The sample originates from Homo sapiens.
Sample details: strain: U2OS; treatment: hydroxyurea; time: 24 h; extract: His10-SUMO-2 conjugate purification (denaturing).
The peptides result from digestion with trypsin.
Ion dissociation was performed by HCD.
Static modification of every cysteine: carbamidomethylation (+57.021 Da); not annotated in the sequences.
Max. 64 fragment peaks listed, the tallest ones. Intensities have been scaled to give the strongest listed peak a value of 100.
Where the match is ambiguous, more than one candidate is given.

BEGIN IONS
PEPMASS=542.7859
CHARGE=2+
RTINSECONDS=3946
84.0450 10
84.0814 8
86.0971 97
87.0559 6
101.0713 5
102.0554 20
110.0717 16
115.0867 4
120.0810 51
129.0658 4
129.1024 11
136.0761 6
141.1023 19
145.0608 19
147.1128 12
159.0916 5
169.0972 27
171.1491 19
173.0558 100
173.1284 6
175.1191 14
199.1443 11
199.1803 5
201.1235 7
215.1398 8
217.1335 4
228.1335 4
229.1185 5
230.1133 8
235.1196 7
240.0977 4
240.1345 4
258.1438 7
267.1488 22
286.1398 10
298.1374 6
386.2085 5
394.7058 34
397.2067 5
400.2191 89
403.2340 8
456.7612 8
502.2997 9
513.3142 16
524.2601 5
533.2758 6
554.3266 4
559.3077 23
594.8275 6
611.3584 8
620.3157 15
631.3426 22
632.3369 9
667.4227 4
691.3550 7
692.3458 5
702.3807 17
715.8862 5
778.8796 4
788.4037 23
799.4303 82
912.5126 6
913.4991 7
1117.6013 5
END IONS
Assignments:
immonium E-H2O 84.0450
immonium L/I 86.0971
immonium E 102.0554
PA-CO internal 141.1023
a1 145.0608
PA internal 169.0972
VV-CO internal 171.1491
b1 173.0558
y1 175.1191
VV internal 199.1443
EV-CO internal 201.1235
EV internal 229.1185
a2 258.1438
b2 286.1398
PAE internal 298.1374
PAEV internal 397.2067
y7++ 400.2191
y3 403.2340
y8++ 456.7612
y4 502.2997
y5 631.3426
y6 702.3807
y7 799.4303
y8 912.5126
Best candidate: (carb)-ELPAEVVER
Chance of being right: 99%
Molecular formula: C46H77N13O17
Theoretical neutral mass: 1083.5560 Da
Error: +1.1 ppm
Intensity explained: 61%
Organism: Homo sapiens
Precursor neutral mass: 1083.557 Da
Residues the ladder does not order: V7-E8